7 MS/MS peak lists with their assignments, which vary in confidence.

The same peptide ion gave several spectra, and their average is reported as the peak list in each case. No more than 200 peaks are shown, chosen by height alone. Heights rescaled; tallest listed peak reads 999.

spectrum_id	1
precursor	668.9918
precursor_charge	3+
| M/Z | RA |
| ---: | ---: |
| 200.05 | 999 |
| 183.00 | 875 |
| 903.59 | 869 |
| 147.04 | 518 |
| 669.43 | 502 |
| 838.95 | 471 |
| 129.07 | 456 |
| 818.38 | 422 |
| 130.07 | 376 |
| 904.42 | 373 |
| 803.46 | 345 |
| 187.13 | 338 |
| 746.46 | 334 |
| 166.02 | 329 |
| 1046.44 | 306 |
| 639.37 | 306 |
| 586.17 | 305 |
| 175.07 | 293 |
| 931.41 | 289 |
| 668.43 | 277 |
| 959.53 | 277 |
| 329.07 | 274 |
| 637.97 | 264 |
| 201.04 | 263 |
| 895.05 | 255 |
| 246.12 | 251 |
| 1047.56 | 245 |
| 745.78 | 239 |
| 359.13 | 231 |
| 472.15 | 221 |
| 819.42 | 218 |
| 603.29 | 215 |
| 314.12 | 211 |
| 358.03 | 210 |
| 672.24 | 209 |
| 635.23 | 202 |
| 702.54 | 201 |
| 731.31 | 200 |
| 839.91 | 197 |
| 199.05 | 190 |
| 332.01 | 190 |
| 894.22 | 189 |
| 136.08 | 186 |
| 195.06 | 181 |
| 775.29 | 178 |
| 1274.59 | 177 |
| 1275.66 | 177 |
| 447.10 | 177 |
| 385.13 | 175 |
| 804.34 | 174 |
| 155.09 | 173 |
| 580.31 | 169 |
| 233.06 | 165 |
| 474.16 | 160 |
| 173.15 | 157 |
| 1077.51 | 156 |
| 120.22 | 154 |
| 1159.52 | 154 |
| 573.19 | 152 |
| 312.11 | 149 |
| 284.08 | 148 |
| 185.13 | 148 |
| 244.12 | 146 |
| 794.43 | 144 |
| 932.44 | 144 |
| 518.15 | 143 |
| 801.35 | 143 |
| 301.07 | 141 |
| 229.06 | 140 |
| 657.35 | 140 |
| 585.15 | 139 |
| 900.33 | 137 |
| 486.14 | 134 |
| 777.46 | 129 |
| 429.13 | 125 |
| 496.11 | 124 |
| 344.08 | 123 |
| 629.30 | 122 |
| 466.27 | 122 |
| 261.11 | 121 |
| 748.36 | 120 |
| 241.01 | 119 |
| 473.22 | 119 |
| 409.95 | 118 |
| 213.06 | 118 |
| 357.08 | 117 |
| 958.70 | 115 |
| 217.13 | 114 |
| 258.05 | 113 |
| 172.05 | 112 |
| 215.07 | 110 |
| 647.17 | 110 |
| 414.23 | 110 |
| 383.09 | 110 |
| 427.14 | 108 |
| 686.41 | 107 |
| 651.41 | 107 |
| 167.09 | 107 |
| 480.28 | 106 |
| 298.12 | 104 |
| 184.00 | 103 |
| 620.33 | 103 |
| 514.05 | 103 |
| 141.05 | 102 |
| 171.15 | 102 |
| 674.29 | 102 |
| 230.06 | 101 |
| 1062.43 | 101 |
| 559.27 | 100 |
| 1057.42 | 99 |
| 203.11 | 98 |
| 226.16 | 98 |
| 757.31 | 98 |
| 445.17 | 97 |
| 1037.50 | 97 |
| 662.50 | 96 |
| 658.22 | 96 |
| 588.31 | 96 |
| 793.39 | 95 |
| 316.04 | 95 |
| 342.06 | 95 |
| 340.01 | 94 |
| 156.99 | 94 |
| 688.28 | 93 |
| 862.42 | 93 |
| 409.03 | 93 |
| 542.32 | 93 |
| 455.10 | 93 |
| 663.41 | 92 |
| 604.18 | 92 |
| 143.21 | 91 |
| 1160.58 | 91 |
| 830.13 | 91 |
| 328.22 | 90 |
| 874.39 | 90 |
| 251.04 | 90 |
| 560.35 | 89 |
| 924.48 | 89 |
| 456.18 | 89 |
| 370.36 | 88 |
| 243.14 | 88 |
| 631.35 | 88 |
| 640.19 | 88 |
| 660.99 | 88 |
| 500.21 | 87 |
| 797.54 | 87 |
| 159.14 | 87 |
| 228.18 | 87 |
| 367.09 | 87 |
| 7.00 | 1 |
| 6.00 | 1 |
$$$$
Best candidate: AQEADSEDLDLSKEDLVK
Estimated probability: 99%
Mods: none
Peak identities: 129.07 -> y1-H2O+ | 147.04 -> y1+ | 172.05 -> a2+ | 183.00 -> b2-NH3+ | 200.05 -> b2+ | 246.12 -> y2+ | 301.07 -> a3+ | 329.07 -> b3+ | 359.13 -> y3+ | 383.09 -> b4-NH3+ | 474.16 -> y4+ | 480.28 -> b9++ | 580.31 -> y10++ | 585.15 -> b6-NH3+ or b11-H2O++ | 603.29 -> y5+ | 604.18 -> y5+ M+1 | 637.97 -> y11++ or b12++ | 702.54 -> y12++ | 731.31 -> y6+ | 745.78 -> y13++ | 801.35 -> y7-NH3+ | 803.46 -> y14++ | 818.38 -> y7+ | 819.42 -> y7+ M+1 | 838.95 -> y15++ | 903.59 -> y16++ | 931.41 -> y8+ | 932.44 -> y8+ M+1 | 1046.44 -> y9+ | 1047.56 -> y9+ M+1 | 1159.52 -> y10+ | 1160.58 -> y10+ M+1 | 1274.59 -> y11+ | 1275.66 -> y11+ M+1

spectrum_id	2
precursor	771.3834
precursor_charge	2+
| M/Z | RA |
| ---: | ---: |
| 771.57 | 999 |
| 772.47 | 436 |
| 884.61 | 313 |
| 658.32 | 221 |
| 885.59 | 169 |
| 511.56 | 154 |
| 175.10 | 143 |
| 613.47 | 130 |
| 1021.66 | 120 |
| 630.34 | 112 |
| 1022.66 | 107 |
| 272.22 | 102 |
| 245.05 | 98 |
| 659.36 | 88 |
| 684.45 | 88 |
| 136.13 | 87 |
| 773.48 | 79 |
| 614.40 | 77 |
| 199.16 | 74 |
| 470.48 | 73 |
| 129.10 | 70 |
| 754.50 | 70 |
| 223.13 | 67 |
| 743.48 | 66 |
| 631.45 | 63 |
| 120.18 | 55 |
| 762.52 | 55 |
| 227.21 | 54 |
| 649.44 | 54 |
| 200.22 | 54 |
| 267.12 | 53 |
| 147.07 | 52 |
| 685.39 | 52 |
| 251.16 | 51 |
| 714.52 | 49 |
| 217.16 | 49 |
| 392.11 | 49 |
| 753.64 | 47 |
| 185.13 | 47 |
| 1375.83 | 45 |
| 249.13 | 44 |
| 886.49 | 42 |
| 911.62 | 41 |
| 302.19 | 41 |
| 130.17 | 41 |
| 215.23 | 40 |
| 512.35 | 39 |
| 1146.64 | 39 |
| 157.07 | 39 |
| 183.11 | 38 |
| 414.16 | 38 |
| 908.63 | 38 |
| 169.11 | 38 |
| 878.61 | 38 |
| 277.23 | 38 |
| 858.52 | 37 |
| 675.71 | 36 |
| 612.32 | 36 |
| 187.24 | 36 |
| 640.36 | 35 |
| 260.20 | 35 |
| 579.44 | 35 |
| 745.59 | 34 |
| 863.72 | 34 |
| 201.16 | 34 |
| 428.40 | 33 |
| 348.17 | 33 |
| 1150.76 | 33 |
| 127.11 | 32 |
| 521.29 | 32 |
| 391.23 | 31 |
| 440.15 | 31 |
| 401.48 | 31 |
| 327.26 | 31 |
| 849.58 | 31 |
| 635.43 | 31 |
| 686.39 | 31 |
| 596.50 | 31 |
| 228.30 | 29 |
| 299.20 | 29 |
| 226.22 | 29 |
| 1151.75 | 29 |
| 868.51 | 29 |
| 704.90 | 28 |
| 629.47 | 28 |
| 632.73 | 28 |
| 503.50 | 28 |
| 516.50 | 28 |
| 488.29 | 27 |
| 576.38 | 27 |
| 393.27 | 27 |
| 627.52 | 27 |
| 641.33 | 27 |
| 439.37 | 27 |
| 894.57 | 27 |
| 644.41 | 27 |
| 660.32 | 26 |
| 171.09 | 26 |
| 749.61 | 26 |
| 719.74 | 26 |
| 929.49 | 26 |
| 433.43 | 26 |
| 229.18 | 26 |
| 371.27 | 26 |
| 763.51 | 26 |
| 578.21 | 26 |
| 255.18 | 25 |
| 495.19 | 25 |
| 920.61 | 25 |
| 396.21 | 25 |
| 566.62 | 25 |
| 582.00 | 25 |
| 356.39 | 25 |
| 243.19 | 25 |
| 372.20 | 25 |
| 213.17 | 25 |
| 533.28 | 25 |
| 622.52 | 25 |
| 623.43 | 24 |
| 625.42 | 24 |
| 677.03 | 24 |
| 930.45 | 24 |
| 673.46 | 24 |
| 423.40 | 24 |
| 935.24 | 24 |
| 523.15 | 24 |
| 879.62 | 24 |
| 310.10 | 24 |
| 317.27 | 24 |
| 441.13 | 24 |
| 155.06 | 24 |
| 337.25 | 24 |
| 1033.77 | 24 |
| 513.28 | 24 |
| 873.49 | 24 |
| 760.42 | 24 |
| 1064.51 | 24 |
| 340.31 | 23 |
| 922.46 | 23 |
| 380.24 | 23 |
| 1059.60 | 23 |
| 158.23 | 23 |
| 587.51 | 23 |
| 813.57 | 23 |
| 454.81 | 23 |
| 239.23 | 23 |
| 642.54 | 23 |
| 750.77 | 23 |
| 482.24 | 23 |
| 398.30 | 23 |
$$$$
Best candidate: DEFEHISAPVLER
Estimated probability: 99%
Mods: none
Peak identities: 120.18 -> F immonium | 175.10 -> y1+ | 217.16 -> a2+ | 227.21 -> b2-H2O+ | 245.05 -> b2+ | 392.11 -> b3+ | 511.56 -> y9++ | 516.50 -> y4+ | 521.29 -> b4+ | 613.47 -> y5+ | 630.34 -> a5+ | 649.44 -> y11++ | 658.32 -> b5+ | 659.36 -> b5+ M+1 | 684.45 -> y6+ | 685.39 -> y6+ M+1 | 754.50 -> y7-NH3+ | 762.52 -> precursor-H2O++ | 858.52 -> b7+ | 884.61 -> y8+ | 885.59 -> y8+ M+1 | 929.49 -> b8+ | 1021.66 -> y9+ | 1150.76 -> y10+ | 1151.75 -> y10+ M+1

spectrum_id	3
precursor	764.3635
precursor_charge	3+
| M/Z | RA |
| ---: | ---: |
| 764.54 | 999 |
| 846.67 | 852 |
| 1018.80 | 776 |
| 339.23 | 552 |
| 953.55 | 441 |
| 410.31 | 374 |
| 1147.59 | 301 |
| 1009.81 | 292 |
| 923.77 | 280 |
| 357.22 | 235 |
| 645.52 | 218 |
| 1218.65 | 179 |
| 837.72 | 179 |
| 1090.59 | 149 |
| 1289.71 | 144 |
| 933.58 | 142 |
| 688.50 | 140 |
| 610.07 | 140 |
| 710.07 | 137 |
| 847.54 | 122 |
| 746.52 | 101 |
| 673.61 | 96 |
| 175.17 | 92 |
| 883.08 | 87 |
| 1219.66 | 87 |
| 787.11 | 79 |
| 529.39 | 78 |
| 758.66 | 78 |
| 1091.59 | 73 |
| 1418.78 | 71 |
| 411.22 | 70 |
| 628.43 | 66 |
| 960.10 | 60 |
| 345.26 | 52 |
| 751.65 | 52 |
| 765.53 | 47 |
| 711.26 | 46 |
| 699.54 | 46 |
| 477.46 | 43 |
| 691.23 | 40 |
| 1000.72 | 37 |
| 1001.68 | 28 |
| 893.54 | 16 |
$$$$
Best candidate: (ac)-AAATATATATEAAGHHQEQQQR
Estimated probability: 99%
Mods: acetylation on the N-terminus
Peak identities: 175.17 -> y1+ | 339.23 -> b4-H2O+ | 357.22 -> b4+ | 410.31 -> b5-H2O+ | 411.22 -> b5-H2O+ M+1 | 477.46 -> y7++ | 529.39 -> b6+ | 610.07 -> y10++ | 645.52 -> y11++ | 688.50 -> y5+ | 710.07 -> y12++ | 751.65 -> y13-H2O++ | 758.66 -> precursor-H2O+++ | 787.11 -> y14-H2O++ | 846.67 -> y15++ | 953.55 -> y7+ | 1018.80 -> y19++ | 1090.59 -> y8+ | 1091.59 -> y8+ M+1 | 1147.59 -> y9+ | 1218.65 -> y10+ | 1219.66 -> y10+ M+1 | 1289.71 -> y11+ | 1418.78 -> y12+

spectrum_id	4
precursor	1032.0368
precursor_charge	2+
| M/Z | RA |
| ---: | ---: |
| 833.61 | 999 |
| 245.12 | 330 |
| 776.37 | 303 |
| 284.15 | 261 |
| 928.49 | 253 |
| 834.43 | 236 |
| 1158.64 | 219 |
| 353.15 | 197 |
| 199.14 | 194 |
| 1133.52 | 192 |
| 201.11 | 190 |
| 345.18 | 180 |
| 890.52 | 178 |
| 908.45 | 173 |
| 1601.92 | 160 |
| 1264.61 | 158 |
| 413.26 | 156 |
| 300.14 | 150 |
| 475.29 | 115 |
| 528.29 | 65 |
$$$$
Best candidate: AVLNPMSAM(ox)FGGIVGQEVVK
Estimated probability: 35%
Other contenders: AVLNPM(ox)SAMFGGIVGQEVVK (20%)
Peak identities (first sequence): 284.15 -> b3+ | 345.18 -> y3+ | 776.37 -> y15-H2O++ | 833.61 -> y16++ | 890.52 -> y17++ | 928.49 -> y9+

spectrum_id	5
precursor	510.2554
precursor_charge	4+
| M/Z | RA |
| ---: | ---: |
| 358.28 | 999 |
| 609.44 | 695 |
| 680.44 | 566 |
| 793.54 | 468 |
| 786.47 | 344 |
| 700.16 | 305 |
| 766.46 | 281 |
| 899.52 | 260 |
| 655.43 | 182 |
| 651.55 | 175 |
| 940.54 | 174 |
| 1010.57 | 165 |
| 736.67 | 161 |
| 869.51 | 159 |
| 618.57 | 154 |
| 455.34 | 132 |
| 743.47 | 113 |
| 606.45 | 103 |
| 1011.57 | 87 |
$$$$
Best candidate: AQGVFHVDM(ox)IMLAHNPGGK
Estimated probability: 60%
Other contenders: AQGVFHVDMIM(ox)LAHNPGGK (30%)
Protein match: Caffeic acid 3-O-methyltransferase (COMT, Q06509)
Peak identities (first sequence): 358.28 -> y4+ | 455.34 -> y5-NH3+ | 609.44 -> y6+ | 680.44 -> y7+ | 700.16 -> y13++ | 793.54 -> y8+

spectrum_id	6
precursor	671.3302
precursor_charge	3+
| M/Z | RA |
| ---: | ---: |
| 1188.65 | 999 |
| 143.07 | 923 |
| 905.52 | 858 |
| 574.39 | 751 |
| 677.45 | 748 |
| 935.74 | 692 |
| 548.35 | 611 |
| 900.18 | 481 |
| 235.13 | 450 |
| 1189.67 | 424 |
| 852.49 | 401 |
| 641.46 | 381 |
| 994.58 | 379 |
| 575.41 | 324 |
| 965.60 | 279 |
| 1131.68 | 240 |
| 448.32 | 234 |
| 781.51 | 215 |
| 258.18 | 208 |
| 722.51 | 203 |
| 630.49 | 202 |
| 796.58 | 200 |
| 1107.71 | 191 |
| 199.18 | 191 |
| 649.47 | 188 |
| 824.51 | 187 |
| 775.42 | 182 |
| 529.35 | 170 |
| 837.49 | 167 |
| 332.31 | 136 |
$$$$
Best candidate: AAAYYFHGLILDEGNTEK
Estimated probability: 90%
Mods: none
Peak identities: 143.07 -> b2+ | 258.18 -> y2-H2O+ | 548.35 -> y5+ | 677.45 -> y6+ | 775.42 -> y7-NH3+ | 824.51 -> b7+ | 900.18 -> y15++ | 905.52 -> y8+ | 935.74 -> y16++ | 994.58 -> b9+ | 1107.71 -> b10+ | 1131.68 -> y10+ | 1188.65 -> y11+ | 1189.67 -> y11+ M+1

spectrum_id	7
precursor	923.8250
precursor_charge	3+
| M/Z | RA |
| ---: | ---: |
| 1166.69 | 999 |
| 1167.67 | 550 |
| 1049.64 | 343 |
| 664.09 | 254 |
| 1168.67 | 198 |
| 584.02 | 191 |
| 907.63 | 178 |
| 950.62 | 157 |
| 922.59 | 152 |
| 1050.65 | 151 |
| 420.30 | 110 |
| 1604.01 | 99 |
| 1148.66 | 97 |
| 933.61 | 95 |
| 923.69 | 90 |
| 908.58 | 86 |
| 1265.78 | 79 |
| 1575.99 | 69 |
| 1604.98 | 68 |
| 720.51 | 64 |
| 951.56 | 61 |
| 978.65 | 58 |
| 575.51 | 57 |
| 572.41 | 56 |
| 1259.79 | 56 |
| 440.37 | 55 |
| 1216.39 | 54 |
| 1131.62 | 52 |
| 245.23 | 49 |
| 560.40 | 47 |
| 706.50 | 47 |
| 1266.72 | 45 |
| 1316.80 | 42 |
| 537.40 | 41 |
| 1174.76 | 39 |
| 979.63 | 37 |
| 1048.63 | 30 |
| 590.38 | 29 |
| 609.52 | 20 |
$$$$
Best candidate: AAPVTAARPDVPLGSTVPFTTMQGAVSK
Estimated probability: 90%
Mods: none
Peak identities: 440.37 -> b5+ | 572.41 -> y6-NH3+ | 584.02 -> y11++ | 933.61 -> b10-NH3+ | 950.62 -> b10+ | 951.56 -> b10+ M+1 | 1049.64 -> b11+ | 1050.65 -> b11+ M+1 | 1148.66 -> y11-H2O+ | 1166.69 -> y11+ | 1167.67 -> y11+ M+1 | 1174.76 -> b24-H2O++ | 1216.39 -> y24++ | 1259.79 -> b13+ | 1316.80 -> b14+ | 1575.99 -> a17+ | 1604.01 -> b17+ | 1604.98 -> b17+ M+1

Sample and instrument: The sample analysed here came from Zea mays. Fragmentation: HCD. Fragments were measured at unit resolution, so match them within 0.5 m/z.